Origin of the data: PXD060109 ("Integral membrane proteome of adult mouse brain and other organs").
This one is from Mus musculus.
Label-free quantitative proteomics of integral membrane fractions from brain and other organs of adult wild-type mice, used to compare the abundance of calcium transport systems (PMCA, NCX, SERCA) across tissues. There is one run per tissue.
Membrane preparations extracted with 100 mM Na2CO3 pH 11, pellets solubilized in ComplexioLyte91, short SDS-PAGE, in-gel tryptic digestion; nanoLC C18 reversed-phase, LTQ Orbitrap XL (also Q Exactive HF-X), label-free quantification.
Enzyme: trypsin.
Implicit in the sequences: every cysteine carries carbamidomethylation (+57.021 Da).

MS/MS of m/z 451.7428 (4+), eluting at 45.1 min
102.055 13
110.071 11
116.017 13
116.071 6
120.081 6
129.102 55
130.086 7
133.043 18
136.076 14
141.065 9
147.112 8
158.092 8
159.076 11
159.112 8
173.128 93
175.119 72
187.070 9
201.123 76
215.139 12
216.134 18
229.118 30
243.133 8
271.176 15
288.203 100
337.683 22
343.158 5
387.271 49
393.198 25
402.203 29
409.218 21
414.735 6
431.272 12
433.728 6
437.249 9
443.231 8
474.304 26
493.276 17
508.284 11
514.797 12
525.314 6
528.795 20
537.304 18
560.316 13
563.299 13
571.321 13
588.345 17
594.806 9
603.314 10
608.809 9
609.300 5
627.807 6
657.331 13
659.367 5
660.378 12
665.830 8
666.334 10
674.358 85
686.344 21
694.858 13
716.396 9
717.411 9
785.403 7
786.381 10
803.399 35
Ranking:
* SLSKVERANACNSVIR: high, 99%
Precursor error: -0.0 ppm | Intensity explained: 52% | Bonds covered: 9 of 15 | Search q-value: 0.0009 | Protein: Sarcoplasmic/endoplasmic reticulum calcium ATPase 1 (Atp2a1, Q8R429) | Species: Mus musculus | Residues the ladder does not order: S1-L2, S3-K4, V5-N9
Interpreted peaks:
175.12 y_1
288.20 y_2
387.27 y_3
474.30 y_4
588.35 y_5
694.86 y_12(2+)
201.12 b_2
493.28 b_9(2+)
528.80 b_10(2+)
608.81 b_11(2+)
665.83 b_12(2+)
158.09 y_1-NH3
271.18 y_2-NH3
571.32 y_5-NH3
686.34 y_12-NH3(2+)
173.13 a_2
216.13 internal SK
229.12 internal VE
102.06 immonium E
133.04 immonium C(cam)
666.33 b_12(2+)+i